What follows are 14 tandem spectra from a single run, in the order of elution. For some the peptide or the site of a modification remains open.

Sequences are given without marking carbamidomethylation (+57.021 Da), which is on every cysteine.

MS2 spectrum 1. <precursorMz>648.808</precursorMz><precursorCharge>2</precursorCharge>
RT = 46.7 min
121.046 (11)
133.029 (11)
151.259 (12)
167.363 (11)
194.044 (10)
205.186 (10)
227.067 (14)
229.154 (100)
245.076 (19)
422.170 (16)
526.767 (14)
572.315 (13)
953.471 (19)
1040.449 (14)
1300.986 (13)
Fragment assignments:
229.154  y2 +PL
953.471  y8
526.767  y9^2+ +V
245.076  b2 +ED
227.067  b2-18
Possible identities: {"EDVSEKDQHPL": 0.90}

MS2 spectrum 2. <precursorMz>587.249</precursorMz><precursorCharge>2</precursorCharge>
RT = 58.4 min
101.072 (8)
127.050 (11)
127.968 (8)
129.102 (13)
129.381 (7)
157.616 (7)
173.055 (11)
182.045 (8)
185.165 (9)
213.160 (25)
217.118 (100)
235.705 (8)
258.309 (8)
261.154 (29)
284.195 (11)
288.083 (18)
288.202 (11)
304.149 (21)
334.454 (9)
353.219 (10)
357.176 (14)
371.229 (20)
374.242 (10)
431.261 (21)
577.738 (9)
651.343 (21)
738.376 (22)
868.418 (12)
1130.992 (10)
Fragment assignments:
261.154  y3 +GGK
374.242  y4 +L
431.261  y5 +G
651.343  y7 +GY
738.376  y8 +S
173.055  b2 +GD
288.083  b3 +D
129.102  y1-18
577.738  prec-18^2+
Possible identities: {"GDDM[+15.9949]SGYGLGGK with an M+1 precursor": 0.99}

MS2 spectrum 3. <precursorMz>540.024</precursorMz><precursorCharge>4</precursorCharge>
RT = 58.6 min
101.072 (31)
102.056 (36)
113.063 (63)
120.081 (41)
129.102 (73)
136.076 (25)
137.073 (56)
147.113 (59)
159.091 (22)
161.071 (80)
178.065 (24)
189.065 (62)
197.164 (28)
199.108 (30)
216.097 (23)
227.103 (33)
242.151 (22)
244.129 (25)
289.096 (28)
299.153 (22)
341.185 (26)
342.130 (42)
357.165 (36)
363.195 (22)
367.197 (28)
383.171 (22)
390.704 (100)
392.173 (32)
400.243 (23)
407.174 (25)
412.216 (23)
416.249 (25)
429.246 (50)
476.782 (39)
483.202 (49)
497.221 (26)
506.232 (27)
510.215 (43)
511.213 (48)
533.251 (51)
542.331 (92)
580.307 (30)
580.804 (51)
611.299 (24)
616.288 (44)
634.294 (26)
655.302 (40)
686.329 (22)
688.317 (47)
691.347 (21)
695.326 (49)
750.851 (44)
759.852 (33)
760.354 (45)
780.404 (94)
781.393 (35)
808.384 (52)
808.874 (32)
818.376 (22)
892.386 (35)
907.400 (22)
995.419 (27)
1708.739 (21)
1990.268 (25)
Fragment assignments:
147.113  y1 +K
416.249  y4 +PAT
400.243  y7^2+ +VQR
580.307  y11^2+
759.852  y14^2+ +EDD
808.384  y15^2+ +P
429.246  b4
542.331  b5 +L
129.102  y1-18
686.329  y13-18^2+
750.851  y14-18^2+
412.216  b4-17
342.130  int PED
101.072  imm Q
102.056  imm E
760.354  y14^2+ M+1
Possible identities: {"KTAQLPEDDGTSDVQRPATK": 0.90}

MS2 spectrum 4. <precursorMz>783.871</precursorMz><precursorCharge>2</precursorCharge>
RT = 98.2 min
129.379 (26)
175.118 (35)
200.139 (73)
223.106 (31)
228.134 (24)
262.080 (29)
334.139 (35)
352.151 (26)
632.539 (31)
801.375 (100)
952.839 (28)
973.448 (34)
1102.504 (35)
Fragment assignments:
175.118  y1 +R
801.375  y7
1102.504  y10 +ETA
352.151  b3 +SYT
334.139  b3-18
223.106  a2
Possible identities: {"SYTLETAPTPTDDR": 0.90}

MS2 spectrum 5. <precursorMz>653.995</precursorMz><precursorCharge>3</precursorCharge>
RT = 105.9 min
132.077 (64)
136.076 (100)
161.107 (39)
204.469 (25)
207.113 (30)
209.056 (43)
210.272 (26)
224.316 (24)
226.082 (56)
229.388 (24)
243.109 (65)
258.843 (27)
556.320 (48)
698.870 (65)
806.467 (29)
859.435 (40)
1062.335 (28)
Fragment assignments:
556.320  y5
806.467  y7 +HL
698.870  y12^2+
859.435  y15^2+ +SAY
243.109  b2 +NQ
226.082  b2-17
136.076  imm Y
Possible identities: {"NQSAYAVYQEHLANRPV": 0.90}

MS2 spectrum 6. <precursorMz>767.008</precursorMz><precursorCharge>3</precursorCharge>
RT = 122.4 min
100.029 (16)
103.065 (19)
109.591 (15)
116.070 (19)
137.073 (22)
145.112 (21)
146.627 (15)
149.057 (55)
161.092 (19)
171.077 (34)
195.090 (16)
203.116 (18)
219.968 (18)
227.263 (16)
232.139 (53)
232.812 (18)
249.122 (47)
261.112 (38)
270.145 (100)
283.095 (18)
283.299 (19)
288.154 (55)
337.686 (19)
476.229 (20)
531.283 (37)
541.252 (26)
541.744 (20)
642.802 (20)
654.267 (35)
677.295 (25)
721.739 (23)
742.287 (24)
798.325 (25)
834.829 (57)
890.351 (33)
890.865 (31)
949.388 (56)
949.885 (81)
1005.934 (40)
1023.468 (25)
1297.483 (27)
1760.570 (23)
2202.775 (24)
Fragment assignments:
232.139  y2 +GR
654.267  y5 +FCD
1297.483  y12
742.287  y13^2+ +W
834.829  y15^2+ +GQ
949.388  y17^2+ +TQ
1005.934  y18^2+ +I
288.154  b3 +STV
890.351  y16-17^2+
171.077  b2-18
270.145  b3-18
161.092  a2
949.885  y17^2+ M+1
Possible identities: {"STVITQGQWGGHGGYDFCDGR with an M+1 precursor": 0.90}

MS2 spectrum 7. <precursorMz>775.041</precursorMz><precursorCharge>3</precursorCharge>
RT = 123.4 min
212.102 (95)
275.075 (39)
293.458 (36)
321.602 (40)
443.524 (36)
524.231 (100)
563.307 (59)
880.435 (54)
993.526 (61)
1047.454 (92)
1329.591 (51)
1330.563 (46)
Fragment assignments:
1047.454  y9
524.231  y9^2+
1329.591  y12 +PNA
880.435  b8
993.526  b9 +L
212.102  int PN
Possible identities: {"HGWPTSTILPNAPTNEDEQSK with an M+1 precursor": 0.60}

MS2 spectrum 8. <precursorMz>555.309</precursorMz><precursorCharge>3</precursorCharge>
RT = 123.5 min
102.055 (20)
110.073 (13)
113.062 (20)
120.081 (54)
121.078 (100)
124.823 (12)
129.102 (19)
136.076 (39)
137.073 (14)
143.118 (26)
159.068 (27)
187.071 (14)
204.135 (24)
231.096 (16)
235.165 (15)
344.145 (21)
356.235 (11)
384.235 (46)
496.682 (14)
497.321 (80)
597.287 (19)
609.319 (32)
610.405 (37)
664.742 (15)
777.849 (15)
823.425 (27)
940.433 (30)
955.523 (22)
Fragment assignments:
204.135  y2 +GK
609.319  y5 +EYL
823.425  y7 +DV
384.235  b3 +RQV
497.321  b4 +I
610.405  b5 +L
356.235  b6^2+ +T
955.523  b8 +ED
129.102  y1-18
231.096  int TE
344.145  int EDV
102.055  imm E
136.076  imm Y
Possible identities: {"RQVILTEDVEYLGK with an M+1 precursor": 0.99}

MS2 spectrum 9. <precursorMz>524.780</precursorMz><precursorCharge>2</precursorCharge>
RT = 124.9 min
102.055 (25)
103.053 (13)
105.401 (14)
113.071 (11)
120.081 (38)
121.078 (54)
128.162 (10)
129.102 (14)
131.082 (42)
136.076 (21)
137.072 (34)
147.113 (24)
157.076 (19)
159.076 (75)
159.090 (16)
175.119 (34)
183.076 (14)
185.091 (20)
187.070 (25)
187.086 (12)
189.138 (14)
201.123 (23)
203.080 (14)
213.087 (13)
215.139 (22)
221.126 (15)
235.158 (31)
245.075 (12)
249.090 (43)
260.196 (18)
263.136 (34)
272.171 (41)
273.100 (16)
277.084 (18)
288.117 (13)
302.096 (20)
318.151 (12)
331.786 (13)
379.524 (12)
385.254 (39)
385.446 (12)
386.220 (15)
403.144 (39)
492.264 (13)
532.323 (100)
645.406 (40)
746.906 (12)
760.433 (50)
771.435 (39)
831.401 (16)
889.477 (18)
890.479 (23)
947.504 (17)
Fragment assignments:
175.119  y1 +R
272.171  y2 +P
385.254  y3 +L
532.323  y4 +F
645.406  y5 +I
760.433  y6 +D
889.477  y7 +E
159.076  b2 +TG
288.117  b3 +E
403.144  b4 +D
131.082  a2
302.096  int GED
102.055  imm E
120.081  imm F
890.479  y7 M+1
Possible identities: {"TGEDIFLPR with an M+1 precursor": 0.99}

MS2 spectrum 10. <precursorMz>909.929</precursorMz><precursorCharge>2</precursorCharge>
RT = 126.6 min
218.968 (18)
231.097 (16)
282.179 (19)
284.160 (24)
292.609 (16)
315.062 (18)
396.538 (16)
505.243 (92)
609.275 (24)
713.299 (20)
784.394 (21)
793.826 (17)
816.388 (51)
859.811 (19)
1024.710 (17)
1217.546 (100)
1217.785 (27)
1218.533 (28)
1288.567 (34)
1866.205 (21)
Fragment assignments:
505.243  y4
1217.546  y10
609.275  y10^2+
1288.567  y11 +A
816.388  y14^2+ +LTE
282.179  b3-18
231.097  int TE
713.299  int PEEEID
Possible identities: {"VSLTEAPEEEIDPCTK with an M+1 precursor": 0.90}

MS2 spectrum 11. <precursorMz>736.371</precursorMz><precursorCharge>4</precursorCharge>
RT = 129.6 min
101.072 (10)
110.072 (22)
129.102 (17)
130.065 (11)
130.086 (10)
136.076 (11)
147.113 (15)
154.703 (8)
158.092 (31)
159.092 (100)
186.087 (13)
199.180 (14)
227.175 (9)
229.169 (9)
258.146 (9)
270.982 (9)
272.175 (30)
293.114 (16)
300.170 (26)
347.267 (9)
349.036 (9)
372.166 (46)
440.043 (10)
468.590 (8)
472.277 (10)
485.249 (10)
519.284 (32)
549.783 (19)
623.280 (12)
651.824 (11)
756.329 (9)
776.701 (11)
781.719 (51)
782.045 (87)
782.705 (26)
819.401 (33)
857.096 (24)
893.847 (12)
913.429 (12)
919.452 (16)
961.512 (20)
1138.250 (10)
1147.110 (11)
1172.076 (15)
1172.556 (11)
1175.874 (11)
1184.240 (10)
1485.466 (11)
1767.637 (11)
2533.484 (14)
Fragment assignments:
147.113  y1 +K
519.284  y4 +PFQ
961.512  y9
549.783  y10^2+ +H
781.719  y21^3+
819.401  y22^3+ +I
857.096  y23^3+ +I
186.087  b2 +NA
372.166  b3 +W
485.249  b4 +I
129.102  y1-18
130.086  y1-17
258.146  y2-17
913.429  b16-17^2+
158.092  a2
199.180  int II-28
227.175  int II
272.175  int WI-28
293.114  int YE
300.170  int WI
101.072  imm Q
110.072  imm H
136.076  imm Y
159.092  imm W
Possible identities: {"NAWIIPTNRPEGSYENHGAVQSPFQK with an M+2 precursor": 0.85}

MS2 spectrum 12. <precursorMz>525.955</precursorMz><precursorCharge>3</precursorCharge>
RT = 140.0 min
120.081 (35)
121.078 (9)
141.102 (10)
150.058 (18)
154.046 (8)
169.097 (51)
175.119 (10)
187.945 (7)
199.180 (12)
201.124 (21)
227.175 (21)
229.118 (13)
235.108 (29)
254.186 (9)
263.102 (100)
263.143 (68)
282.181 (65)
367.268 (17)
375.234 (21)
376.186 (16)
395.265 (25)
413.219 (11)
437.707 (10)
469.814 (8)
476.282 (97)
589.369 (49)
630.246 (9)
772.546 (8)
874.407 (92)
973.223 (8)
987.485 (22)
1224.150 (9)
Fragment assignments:
175.119  y1 +R
375.234  y3 +SI
476.282  y4 +T
589.369  y5 +I
874.407  b8
437.707  b8^2+
987.485  b9 +I
120.081  imm F
Possible identities: {"TGERPFADIITSIR": 0.90}

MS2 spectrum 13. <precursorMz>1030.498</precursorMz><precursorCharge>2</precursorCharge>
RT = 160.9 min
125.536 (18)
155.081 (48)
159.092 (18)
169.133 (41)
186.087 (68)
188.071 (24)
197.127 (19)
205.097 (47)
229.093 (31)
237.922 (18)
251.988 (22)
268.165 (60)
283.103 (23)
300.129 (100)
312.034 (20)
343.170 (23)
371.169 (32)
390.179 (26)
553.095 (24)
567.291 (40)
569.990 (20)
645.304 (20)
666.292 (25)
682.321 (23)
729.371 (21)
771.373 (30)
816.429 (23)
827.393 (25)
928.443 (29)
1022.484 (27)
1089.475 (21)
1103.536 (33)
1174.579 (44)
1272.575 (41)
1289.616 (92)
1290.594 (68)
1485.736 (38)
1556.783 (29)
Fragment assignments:
205.097  y1 +W
390.179  y3 +NA
771.373  y7
155.081  b2 +GP
268.165  b3 +L
1103.536  b10
1174.579  b11 +A
1289.616  b12 +D
645.304  b12^2+
1485.736  b14 +PV
1556.783  b15 +A
928.443  b18^2+ +NNA
1272.575  b12-17
827.393  b16-17^2+
169.133  int PV-28
186.087  int AN
197.127  int PV
229.093  int NN
300.129  int ANN
371.169  int ANNA
567.291  int PVANNA
159.092  imm W
Possible identities: {"GPLENLNDHLADPVANNAW": 0.99}

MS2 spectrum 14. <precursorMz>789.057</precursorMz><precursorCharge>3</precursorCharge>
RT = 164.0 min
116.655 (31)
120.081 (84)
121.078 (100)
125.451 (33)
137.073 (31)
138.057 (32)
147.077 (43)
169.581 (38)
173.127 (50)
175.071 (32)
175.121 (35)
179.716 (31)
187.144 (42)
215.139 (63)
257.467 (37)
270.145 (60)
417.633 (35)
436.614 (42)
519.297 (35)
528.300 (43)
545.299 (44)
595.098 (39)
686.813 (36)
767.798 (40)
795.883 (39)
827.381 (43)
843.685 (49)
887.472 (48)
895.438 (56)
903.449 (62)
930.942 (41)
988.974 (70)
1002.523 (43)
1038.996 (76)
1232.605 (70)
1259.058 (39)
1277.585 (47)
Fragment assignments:
175.121  y1 +R
903.449  y8
1002.523  y9 +V
1232.605  y11 +TE
895.438  y16^2+
1038.996  y19^2+ +TDA
175.071  b2 +SS
270.145  b3-18
147.077  a2
Possible identities: {"SSITDASLEDLTEVIGDEDKAR with an M+1 precursor": 0.90}

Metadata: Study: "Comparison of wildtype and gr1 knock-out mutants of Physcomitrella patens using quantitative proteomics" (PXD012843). Organism of origin: Physcomitrium patens. 15N metabolic labelling of protonema, mill homogenisation, SDS extraction, FASP tryptic digestion; nanoLC C18 50 cm gradient on Q Exactive Plus, positive mode, top-12 HCD data-dependent acquisition. Recorded for this sample: material: protonema; treatment: low light; mixed genotypes: wild type background (plastid roGFP2 sensor line) and gr1 knockout. Digestion was done with trypsin. Peptide fragmentation: HCD.